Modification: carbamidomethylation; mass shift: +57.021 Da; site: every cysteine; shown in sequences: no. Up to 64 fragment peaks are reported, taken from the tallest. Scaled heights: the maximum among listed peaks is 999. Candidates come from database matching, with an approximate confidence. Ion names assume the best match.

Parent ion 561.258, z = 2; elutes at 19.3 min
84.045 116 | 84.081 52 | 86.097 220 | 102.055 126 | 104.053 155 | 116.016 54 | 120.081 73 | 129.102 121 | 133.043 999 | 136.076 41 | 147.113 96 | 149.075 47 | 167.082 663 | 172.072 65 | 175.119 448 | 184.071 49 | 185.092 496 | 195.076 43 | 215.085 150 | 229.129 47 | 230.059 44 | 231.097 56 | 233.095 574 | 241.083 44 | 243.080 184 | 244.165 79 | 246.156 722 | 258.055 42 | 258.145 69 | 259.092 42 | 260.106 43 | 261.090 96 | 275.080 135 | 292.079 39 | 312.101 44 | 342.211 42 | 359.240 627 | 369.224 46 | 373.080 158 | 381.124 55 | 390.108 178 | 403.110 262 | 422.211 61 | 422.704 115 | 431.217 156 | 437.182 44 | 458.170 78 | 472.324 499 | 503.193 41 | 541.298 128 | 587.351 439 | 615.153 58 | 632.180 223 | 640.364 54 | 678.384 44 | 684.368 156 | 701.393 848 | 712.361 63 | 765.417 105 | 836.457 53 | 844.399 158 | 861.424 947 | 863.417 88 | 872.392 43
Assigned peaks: 84.045 [immonium E-H2O]; 86.097 [immonium L/I]; 102.055 [a1]; 104.053 [immonium M]; 133.043 [immonium C(cam)]; 175.119 [y1]; 229.129 [y2-NH3]; 233.095 [a2]; 243.080 [b2-H2O]; 246.156 [y2]; 261.090 [b2]; 275.080 [internal-CN]; 292.079 [internal-MC]; 342.211 [y3-NH3]; 359.240 [y3]; 390.108 [internal-CND]; 403.110 [b3-H2O]; 422.211 [y7-H2O++]; 422.704 [y7-NH3++]; 431.217 [y7++]; 472.324 [y4]; 503.193 [internal-CNDL]; 587.351 [y5]; 632.180 [b5-H2O]; 684.368 [y6-NH3]; 701.393 [y6]; 844.399 [y7-NH3]; 861.424 [y7]
Top candidate: EMCNDLLAR
Est. probability: 0.99
Could also be: none found
Explained intensity: 72%
Bond coverage: 7 of 8
Protein match: Heat shock 70 kDa protein 4 (HSPA4, P34932)
Observed mass: 1120.501 Da

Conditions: The sample was sourced from Homo sapiens. Sample conditions: run type: fraction series; strain: Hep3B; material: cells; health: hepatocellular carcinoma; method: Q Exactive, data-dependent LC-MS/MS; fraction: fraction 22. These are HCD spectra.